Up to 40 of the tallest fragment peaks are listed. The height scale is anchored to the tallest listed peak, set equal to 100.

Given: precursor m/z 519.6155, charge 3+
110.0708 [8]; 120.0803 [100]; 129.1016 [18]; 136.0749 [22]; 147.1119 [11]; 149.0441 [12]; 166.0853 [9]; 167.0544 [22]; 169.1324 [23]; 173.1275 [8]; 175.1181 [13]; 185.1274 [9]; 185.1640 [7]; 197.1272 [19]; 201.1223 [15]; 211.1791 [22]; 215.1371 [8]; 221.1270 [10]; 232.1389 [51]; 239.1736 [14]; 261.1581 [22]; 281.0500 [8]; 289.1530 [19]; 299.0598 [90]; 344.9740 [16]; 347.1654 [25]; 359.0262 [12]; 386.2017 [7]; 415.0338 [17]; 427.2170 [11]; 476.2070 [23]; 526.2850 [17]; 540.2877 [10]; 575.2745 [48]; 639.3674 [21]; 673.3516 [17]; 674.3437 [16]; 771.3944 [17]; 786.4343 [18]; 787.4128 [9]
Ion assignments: imm(F) (120.0803) | int PV-CO (169.1324) | int VT-CO (173.1275) | y1 (175.1181) | int PV (197.1272) | int VT (201.1223) | y2 (232.1389) | y3 (347.1654) | y7 2+ (386.2017) | int PVTE (427.2170) | y4 (476.2070) | int PVTEV (526.2850) | y5 (575.2745) | b6 (639.3674) | int PVTEVF (673.3516) | y6 (674.3437) | y7 (771.3944) | b7 (786.4343)
Leading candidate: IPVTEVFPVVEDGR, probability 0.99
Mods: none | Molecular formula: C71H113N17O22 | Theoretical neutral mass: 1555.8246 Da | Precursor error: +0.0 ppm | Backbone bonds with an ion: 8 of 13 | Order not shown by the fragments: I1-V6

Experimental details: Digest: trypsin. Mass spectrometer: Q Exactive Plus. Fragmentation method: HCD.